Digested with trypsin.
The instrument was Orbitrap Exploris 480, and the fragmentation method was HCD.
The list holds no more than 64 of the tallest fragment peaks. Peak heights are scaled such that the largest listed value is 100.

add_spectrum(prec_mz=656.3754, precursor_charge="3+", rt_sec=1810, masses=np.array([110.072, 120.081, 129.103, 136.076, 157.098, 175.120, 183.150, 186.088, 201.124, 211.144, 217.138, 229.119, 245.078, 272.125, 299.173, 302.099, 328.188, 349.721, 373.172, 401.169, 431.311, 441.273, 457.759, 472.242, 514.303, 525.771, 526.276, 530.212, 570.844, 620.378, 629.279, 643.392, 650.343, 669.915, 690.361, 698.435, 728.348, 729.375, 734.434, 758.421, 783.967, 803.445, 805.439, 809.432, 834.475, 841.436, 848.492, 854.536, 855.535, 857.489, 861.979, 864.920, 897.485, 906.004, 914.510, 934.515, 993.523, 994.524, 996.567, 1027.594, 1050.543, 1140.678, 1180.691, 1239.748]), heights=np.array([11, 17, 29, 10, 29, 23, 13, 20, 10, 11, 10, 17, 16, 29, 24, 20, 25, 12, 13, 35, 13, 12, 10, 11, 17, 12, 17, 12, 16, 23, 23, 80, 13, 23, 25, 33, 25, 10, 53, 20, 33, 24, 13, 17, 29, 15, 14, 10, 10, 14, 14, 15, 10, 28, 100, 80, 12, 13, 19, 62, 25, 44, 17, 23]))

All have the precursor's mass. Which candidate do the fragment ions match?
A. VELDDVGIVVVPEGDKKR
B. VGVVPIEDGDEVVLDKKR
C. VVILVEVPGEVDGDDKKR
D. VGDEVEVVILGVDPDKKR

Result: D, VGDEVEVVILGVDPDKKR. How many b and y ions does each candidate match? 10 for A, 6 for B, 3 for C and 24 for D.

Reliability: 90%
Peaks accounted for: 914.510 y_8; 934.515 y_17++; 643.392 y_5; 1027.594 y_9; 734.434 y_13++; 1140.678 y_10; 401.169 b_4; 783.967 y_14++; 129.103 a_2; 157.098 b_2; 272.125 b_3; 906.004 y_16++; 728.348 b_7; 328.188 int(VEV); 620.378 y_11++; 175.120 y_1; 669.915 y_12++; 629.279 b_6; 1239.748 y_11; 758.421 y_6; 302.099 int(GDE); 229.119 int(EV); 514.303 y_9++; 570.844 y_10++; 245.078 int(DE); 857.489 y_7; 848.492 y_15++; 431.311 y_3; 373.172 a_4; 441.273 int(EVVI); 457.759 y_8++; 897.485 y_8-NH3; 201.124 int(EV-CO)